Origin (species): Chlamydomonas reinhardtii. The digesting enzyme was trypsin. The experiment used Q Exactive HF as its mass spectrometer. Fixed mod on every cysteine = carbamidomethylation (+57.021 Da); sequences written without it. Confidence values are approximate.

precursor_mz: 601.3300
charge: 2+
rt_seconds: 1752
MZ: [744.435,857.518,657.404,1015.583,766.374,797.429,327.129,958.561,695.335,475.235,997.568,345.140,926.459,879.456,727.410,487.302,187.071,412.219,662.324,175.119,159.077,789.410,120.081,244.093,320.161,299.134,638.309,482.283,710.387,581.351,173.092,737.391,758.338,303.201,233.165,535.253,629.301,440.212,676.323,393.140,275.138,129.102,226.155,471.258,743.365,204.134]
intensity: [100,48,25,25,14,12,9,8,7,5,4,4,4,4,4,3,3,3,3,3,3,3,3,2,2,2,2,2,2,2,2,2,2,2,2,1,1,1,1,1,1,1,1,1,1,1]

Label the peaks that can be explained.
y1 (175.119); y4 (487.302); y6 (657.404); y7 (744.435); y8 (857.518); y9 (958.561); y10 (1015.583); b2 (187.071); b3 (244.093); b4 (345.140); y7-NH3 (727.410); b4-H2O (327.129); b5-H2O (440.212); a2 (159.077)

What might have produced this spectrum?
DAGTISGLNVVR, probability 99%
Probable second peptide in the scan: TAFIAGYGDVGK/2 at m/z 599.81, with b2 (173.092); y2 (204.134); y3 (303.201); b3 (320.161); y6 (638.309); y7 (695.335); y8 (766.374); y9 (879.456)